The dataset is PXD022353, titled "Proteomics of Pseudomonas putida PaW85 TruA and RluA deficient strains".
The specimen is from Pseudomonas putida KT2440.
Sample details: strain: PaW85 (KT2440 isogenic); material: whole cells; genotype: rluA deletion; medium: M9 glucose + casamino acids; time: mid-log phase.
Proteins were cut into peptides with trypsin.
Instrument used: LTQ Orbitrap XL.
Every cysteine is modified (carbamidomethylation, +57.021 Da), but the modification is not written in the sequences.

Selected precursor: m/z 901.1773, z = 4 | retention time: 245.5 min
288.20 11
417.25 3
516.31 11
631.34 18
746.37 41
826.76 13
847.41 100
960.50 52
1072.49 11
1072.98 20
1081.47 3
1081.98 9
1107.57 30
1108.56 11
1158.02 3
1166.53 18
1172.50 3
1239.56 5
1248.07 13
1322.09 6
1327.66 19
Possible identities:
1. EFFDSQRDFKNDGNLFGGSIGYFLTDDVELR: 0.90
Intensity explained: 90%
Protein match: Outer membrane porin F (oprF, Q88L46)
Residues: 39-69
Order taken from the database: E1-F9, K10-S19, L30-R31
Peak labels:
288.20 11 y2
417.25 3 y3
516.31 11 y4
631.34 18 y5
746.37 41 y6
826.76 13 unknown
847.41 100 y7
960.50 52 y8
1072.49 11 b19-H2O++
1072.98 20 b19-NH3++
1081.47 3 b19++
1081.98 9 unknown
1107.57 30 y9
1108.56 11 unknown
1158.02 3 b21-NH3++
1166.53 18 b21++
1172.50 3 b9
1239.56 5 b22-NH3++
1248.07 13 b22++
1322.09 6 unknown
1327.66 19 y11